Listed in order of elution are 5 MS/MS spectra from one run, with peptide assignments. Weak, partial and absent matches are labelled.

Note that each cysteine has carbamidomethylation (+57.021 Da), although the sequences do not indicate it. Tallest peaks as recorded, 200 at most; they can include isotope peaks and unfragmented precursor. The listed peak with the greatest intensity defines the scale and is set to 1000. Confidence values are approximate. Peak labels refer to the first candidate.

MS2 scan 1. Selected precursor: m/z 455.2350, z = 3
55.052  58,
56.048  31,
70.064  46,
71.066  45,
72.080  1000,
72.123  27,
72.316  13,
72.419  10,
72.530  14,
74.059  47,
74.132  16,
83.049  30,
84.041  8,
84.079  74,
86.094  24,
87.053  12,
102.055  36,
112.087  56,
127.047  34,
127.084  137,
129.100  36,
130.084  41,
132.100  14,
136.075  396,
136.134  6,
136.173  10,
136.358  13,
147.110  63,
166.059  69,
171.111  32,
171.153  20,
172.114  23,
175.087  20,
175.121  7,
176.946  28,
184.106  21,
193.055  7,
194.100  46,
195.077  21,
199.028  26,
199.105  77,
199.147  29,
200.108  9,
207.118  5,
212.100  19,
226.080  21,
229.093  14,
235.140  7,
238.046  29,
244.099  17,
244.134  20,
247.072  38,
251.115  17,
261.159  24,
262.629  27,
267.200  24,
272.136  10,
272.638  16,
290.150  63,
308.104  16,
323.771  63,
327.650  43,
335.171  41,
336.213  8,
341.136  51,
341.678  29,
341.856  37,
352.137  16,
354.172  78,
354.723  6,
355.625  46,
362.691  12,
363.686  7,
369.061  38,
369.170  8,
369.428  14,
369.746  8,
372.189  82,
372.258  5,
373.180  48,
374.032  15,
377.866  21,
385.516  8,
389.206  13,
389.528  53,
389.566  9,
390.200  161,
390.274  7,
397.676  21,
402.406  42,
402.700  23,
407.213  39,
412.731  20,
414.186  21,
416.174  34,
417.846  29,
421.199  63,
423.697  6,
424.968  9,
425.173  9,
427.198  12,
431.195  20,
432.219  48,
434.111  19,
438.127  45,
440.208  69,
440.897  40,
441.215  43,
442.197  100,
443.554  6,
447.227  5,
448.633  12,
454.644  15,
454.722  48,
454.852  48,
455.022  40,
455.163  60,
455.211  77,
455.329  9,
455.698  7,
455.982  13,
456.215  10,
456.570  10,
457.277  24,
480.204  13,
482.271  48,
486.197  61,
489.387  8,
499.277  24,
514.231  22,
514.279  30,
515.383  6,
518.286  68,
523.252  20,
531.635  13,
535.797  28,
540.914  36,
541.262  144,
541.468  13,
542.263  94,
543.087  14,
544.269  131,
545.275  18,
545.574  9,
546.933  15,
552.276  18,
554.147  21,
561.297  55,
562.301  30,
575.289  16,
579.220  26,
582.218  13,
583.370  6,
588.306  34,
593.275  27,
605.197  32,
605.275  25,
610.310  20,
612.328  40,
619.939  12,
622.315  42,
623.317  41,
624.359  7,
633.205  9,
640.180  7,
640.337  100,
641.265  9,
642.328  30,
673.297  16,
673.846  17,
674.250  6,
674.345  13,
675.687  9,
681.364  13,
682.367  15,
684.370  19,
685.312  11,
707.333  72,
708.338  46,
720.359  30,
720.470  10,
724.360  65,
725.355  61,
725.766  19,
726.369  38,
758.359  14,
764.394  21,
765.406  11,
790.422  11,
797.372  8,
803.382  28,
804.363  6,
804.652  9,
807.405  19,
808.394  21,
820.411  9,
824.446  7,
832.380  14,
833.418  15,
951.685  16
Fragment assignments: 74.059 -> y1^2, 261.159 -> y2, 390.200 -> y3, 561.297 -> y4, 724.360 -> y5, 362.691 -> y5^2, 199.105 -> b2, 442.197 -> b4, 541.262 -> b5, 640.337 -> b6, 803.382 -> b7, 552.276 -> b9^2, 130.084 -> y1-17, 372.189 -> y3-18, 544.269 -> y4-17, 272.638 -> y4-17^2, 707.333 -> y5-17, 354.172 -> y5-17^2, 425.173 -> b4-17, 523.252 -> b5-18, 622.315 -> b6-18, 171.111 -> a2, 335.171 -> internal YK[Carbamyl], 70.064 -> immonium P, 72.080 -> immonium V, 102.055 -> immonium E, 136.075 -> immonium Y, 200.108 -> b2 13C, 542.263 -> b5 13C, 545.275 -> y4-17 13C, 562.301 -> y4 13C, 708.338 -> y5-17 13C
Best match: TPNEVVYK[Carbamyl]ENK
Reliability: 0.90
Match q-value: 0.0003 | From protein: Poly(3-hydroxyalkanoate) polymerase subunit PhaC (phaC, I3R9Z4) | Species: Haloferax mediterranei

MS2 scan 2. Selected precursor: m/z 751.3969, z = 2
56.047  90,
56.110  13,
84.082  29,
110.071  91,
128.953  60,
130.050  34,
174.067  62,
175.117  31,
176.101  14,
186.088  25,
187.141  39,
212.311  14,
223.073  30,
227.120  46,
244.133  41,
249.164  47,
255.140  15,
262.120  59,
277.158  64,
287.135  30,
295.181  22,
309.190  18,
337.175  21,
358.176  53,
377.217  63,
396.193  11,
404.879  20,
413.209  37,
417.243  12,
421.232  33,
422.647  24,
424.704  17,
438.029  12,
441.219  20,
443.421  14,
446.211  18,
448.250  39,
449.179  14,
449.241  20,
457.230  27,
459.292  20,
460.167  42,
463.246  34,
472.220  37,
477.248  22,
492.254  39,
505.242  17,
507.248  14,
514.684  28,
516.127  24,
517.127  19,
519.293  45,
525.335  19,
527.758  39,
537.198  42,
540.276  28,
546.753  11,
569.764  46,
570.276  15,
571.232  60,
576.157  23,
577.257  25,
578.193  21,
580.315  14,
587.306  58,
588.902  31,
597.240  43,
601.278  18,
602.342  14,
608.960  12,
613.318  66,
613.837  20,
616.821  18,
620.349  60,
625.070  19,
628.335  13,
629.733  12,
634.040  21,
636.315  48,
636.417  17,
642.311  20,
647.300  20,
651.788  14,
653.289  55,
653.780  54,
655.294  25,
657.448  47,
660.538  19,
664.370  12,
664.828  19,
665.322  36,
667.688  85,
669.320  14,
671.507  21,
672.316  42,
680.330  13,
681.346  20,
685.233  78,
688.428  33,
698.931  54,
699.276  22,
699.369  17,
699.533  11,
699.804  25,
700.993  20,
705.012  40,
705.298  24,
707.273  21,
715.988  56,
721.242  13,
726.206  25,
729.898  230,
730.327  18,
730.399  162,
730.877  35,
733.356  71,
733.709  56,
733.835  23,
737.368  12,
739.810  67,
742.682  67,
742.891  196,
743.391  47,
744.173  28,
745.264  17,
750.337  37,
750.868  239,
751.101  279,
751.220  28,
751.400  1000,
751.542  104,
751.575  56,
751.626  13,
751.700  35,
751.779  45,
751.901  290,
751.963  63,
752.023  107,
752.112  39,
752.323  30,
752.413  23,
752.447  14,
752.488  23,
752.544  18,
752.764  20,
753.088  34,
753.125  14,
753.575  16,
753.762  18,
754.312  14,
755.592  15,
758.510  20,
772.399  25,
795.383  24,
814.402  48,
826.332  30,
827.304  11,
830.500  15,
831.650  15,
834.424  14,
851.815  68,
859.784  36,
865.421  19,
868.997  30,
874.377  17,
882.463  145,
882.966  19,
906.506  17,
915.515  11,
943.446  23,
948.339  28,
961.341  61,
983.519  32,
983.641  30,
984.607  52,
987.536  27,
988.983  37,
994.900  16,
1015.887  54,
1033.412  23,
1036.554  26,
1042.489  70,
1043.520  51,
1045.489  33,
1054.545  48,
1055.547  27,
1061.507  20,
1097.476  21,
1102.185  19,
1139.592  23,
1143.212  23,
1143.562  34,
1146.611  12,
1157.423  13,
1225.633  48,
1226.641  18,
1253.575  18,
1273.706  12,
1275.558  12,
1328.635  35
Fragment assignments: 175.117 -> y1, 601.278 -> y5, 672.316 -> y6, 882.463 -> y8, 983.519 -> y9, 492.254 -> y9^2, 1054.545 -> y10, 1225.633 -> y11, 613.318 -> y11^2, 277.158 -> b2, 448.250 -> b3, 519.293 -> b4, 620.349 -> b5, 446.211 -> y4-18, 655.294 -> y6-17, 865.421 -> y8-17, 1036.554 -> y10-18, 699.369 -> b6-18, 249.164 -> a2, 742.891 -> prec-17^2, 751.400 -> prec^2, 110.071 -> immonium H, 743.391 -> prec-17^2 13C, 1055.547 -> y10 13C, 1226.641 -> y11 13C
Best match: YIK[Carbamyl]ATPIAHTMGR
Reliability: 0.90
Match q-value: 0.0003 | From protein: Small ribosomal subunit protein uS7 (rps7, I3R1G8) | Species: Haloferax mediterranei

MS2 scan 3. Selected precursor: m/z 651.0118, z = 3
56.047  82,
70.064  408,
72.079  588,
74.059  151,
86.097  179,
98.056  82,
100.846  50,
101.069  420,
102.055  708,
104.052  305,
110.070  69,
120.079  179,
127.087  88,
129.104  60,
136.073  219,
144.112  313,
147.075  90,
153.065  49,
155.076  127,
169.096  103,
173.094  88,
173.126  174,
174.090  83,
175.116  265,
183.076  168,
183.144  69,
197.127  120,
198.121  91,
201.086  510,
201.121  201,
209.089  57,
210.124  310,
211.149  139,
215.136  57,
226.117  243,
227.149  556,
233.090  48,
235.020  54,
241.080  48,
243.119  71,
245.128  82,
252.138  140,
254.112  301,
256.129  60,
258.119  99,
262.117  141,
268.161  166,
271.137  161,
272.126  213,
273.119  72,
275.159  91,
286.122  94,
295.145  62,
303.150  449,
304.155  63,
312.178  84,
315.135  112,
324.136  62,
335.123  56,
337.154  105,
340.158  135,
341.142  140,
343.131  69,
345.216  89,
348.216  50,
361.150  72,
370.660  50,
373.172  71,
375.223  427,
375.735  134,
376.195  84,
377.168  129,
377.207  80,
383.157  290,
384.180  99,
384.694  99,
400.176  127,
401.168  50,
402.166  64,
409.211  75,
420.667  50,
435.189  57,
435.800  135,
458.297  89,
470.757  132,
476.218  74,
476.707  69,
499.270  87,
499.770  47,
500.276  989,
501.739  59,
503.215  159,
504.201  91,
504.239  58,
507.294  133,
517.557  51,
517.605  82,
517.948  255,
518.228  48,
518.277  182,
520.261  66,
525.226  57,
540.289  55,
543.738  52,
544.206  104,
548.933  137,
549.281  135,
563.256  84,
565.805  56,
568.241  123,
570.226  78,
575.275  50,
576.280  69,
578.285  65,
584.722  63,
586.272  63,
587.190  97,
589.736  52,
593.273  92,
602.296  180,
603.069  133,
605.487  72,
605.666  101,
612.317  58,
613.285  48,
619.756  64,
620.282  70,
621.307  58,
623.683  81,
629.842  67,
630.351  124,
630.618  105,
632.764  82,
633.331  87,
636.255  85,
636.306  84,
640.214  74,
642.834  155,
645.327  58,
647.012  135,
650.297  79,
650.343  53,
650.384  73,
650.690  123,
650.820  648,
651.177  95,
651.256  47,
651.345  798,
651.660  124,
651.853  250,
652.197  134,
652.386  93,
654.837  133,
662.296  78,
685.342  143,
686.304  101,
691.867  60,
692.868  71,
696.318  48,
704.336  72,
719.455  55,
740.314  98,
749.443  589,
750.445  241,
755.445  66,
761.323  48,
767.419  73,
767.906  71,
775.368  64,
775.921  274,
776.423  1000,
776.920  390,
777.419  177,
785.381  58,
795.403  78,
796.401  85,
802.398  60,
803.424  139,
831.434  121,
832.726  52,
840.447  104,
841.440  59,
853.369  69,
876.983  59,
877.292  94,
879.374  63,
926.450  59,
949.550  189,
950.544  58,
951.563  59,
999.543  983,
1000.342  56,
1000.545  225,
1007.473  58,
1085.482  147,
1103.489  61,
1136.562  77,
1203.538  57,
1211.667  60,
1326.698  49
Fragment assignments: 175.116 -> y1, 312.178 -> y2, 749.443 -> y6, 375.223 -> y6^2, 949.550 -> y8, 1211.667 -> y10, 1326.698 -> y11, 776.423 -> y14^2, 840.447 -> y15^2, 201.086 -> b2, 272.126 -> b3, 400.176 -> b4, 740.314 -> b8, 1103.489 -> b11, 767.419 -> y14-18^2, 767.906 -> y14-17^2, 831.434 -> y15-18^2, 183.076 -> b2-18, 254.112 -> b3-18, 383.157 -> b4-17, 1085.482 -> b11-18, 102.055 -> a1, 173.094 -> a2, 645.327 -> prec-17^3, 226.117 -> internal PAG, 271.137 -> internal AAQ, 341.142 -> internal PAGN[Deamidated], 435.189 -> internal GN[Deamidated]YV, 70.064 -> immonium P, 72.079 -> immonium V, 74.059 -> immonium T, 86.097 -> immonium L/I, 101.069 -> immonium Q, 110.070 -> immonium H, 136.073 -> immonium Y, 750.445 -> y6 13C, 776.920 -> y14^2 13C, 777.419 -> y14^2 13C2
Best match: EAAQPAGN[Deamidated]YVTVPLNIHR
Reliability: 0.40
Other candidates: EAAQPAGNYVTVPLNIHR at M+1 0.20; EAAQ[Deamidated]PAGNYVTVPLNIHR 0.15; none of these 0.25

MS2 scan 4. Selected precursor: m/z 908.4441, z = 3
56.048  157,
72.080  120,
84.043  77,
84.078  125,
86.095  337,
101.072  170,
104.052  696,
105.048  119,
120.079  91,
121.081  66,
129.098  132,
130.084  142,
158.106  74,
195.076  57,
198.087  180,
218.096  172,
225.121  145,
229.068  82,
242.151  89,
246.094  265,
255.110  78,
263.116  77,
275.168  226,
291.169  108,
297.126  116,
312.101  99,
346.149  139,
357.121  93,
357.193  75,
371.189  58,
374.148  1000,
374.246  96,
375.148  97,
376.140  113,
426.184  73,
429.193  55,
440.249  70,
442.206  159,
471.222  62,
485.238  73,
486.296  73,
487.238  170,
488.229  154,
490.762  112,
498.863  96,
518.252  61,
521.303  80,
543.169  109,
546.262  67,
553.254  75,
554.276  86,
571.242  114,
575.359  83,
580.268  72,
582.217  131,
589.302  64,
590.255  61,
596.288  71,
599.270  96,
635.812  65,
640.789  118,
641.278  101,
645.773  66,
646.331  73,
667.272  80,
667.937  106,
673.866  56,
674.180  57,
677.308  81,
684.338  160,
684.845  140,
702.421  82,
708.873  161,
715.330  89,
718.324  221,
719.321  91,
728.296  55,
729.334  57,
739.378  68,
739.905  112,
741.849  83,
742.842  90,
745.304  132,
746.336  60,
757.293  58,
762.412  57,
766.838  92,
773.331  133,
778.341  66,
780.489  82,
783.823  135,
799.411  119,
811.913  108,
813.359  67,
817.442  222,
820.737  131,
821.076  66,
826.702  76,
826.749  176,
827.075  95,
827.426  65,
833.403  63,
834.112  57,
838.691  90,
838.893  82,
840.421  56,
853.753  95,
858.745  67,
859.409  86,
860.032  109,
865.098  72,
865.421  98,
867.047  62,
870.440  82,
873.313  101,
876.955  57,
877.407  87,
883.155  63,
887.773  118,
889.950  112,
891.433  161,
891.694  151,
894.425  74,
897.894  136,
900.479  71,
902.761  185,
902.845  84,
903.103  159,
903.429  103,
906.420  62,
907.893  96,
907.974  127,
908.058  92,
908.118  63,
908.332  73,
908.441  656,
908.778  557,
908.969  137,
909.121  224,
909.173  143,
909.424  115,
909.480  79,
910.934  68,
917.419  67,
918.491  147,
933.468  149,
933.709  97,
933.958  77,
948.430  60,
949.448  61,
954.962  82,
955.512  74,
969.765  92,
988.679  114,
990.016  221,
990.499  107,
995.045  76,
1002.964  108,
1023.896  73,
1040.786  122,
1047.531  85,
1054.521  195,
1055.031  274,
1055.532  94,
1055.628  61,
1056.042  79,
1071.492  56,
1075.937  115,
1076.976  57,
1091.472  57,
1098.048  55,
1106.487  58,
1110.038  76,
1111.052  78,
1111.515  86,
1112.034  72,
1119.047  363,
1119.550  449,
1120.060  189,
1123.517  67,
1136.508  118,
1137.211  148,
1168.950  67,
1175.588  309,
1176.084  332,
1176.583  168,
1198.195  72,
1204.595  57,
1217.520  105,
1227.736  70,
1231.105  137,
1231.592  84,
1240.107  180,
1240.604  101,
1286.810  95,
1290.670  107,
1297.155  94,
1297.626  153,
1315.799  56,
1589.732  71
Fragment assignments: 275.168 -> y2, 374.246 -> y3, 817.442 -> y7, 918.491 -> y8, 1047.531 -> y9, 1175.588 -> y10, 708.873 -> y13^2, 933.468 -> y17^2, 990.016 -> y18^2, 1054.521 -> y19^2, 1119.047 -> y20^2, 826.749 -> y22^3, 246.094 -> b2, 374.148 -> b3, 487.238 -> b4, 745.304 -> b6, 130.084 -> y1-17, 900.479 -> y8-18, 1110.038 -> y20-18^2, 1231.105 -> y22-17^2, 229.068 -> b2-17, 357.121 -> b3-17, 728.296 -> b6-17, 218.096 -> a2, 346.149 -> a3, 902.761 -> prec-17^3, 908.441 -> prec^3, 242.151 -> internal QI, 485.238 -> internal NQIE, 72.080 -> immonium V, 84.043 -> immonium E-18, 86.095 -> immonium L/I, 101.072 -> immonium Q, 104.052 -> immonium M, 375.148 -> b3 13C, 903.103 -> prec-17^3 13C, 903.429 -> prec-17^3 13C2, 908.778 -> prec^3 13C, 909.121 -> prec^3 13C2, 1055.031 -> y19^2 13C, 1055.532 -> y19^2 13C2, 1056.042 -> y19^2 13C3, 1119.550 -> y20^2 13C, 1120.060 -> y20^2 13C2, 1176.583 -> y10 13C
Best match: MNQIEELDAQIAGLQETQDSLVQK, carrying a sodium ion in place of a proton (+21.982 Da) at an undetermined site
Reliability: 0.90
From protein: Phage-shock protein (pspA, I3R7X6) | Species: Haloferax mediterranei

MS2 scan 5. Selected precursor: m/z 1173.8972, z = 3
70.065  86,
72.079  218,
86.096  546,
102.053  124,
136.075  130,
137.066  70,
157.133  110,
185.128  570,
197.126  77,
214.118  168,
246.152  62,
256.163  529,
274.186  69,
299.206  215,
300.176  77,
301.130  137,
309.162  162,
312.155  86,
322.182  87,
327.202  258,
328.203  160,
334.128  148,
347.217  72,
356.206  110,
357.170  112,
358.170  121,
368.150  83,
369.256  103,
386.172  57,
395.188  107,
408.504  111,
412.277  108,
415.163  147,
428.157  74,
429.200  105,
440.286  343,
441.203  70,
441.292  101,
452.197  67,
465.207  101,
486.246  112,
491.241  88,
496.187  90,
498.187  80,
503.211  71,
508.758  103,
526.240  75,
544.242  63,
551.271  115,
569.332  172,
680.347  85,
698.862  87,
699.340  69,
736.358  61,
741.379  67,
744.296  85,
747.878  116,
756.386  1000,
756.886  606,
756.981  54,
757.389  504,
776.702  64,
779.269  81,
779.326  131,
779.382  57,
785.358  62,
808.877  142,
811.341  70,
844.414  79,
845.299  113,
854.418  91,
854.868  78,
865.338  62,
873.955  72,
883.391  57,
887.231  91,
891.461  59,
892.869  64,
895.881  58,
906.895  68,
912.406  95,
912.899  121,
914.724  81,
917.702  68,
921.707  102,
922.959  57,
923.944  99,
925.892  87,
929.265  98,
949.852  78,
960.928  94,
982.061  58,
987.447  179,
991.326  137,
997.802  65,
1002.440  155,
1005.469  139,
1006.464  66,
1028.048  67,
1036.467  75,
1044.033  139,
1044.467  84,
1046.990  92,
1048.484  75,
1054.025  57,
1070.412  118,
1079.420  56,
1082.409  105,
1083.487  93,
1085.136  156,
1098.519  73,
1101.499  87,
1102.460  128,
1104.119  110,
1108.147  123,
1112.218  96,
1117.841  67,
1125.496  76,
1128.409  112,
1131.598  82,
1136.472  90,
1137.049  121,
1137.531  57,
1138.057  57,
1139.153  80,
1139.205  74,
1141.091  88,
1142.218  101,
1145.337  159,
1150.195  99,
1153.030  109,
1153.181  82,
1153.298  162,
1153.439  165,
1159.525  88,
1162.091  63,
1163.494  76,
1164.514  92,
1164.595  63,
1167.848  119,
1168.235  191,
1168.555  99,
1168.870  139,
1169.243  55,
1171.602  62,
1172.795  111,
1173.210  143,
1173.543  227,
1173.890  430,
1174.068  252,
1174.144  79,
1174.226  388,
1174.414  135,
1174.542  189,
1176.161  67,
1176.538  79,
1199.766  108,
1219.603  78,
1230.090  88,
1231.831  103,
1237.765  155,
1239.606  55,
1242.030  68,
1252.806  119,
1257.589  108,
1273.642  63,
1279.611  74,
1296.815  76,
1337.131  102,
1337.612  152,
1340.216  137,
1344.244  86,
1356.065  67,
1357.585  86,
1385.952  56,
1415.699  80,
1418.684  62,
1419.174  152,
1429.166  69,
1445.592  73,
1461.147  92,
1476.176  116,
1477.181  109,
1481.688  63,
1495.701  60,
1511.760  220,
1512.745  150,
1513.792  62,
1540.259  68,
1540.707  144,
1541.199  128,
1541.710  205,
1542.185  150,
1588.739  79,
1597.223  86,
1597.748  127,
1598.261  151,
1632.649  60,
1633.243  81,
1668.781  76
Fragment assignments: 1511.760 -> y13, 756.386 -> y13^2, 1137.049 -> y19^2, 1230.090 -> y20^2, 1279.611 -> y21^2, 1337.131 -> y22^2, 1418.684 -> y23^2, 1476.176 -> y24^2, 1540.707 -> y25^2, 1597.223 -> y26^2, 185.128 -> b2, 256.163 -> b3, 327.202 -> b4, 440.286 -> b5, 569.332 -> b6, 1171.602 -> y10-17, 698.862 -> y12-18^2, 699.340 -> y12-17^2, 747.878 -> y13-17^2, 1588.739 -> y26-17^2, 157.133 -> a2, 299.206 -> a4, 1168.235 -> prec-17^3, 1173.890 -> prec^3, 214.118 -> internal AAA, 312.155 -> internal DPV, 429.200 -> internal AIED, 486.246 -> internal WWL, 70.065 -> immonium P, 72.079 -> immonium V, 86.096 -> immonium L/I, 102.053 -> immonium E, 136.075 -> immonium Y, 441.292 -> b5 13C, 756.886 -> y13^2 13C, 757.389 -> y13^2 13C2, 1174.226 -> prec^3 13C, 1419.174 -> y23^2 13C, 1541.199 -> y25^2 13C, 1541.710 -> y25^2 13C2
Best match: LAAAIEDYDVWWLEDPVPPENLEVQEEVTK with a sodium ion in place of a proton (+21.982 Da) (unlocalised)
Reliability: 0.40
Other candidates: none of these 0.60

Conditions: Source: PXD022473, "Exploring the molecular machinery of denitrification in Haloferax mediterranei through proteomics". Material from Haloferax mediterranei ATCC 33500 was analysed. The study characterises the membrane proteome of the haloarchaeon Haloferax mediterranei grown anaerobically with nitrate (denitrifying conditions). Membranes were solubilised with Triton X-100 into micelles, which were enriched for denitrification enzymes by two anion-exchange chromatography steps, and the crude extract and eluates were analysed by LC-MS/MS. Membrane pellet solubilised with Triton X-100, enriched by DEAE-Sepharose then Q-Sepharose; TCA precipitation, reduction, alkylation, trypsin in-solution digestion, C18 desalting; Agilent 1290 LC with AdvanceBio peptide mapping column, 6550 QTOF, positive ESI, Auto MS/MS top 20. Conditions of this sample: strain: R-4 (ATCC 33500); material: membrane fraction (detergent micelles); genotype: wild type; treatment: anaerobic with 50 mM nitrate (denitrifying); time: 6 days anaerobic incubation; medium: 20% salt water with 0.5% yeast extract; extract: Triton X-100 solubilised membrane proteins; method: reversed-phase peptide LC, positive ESI QTOF, Auto MS/MS. Cleaved with trypsin. The fragmentation method was CID.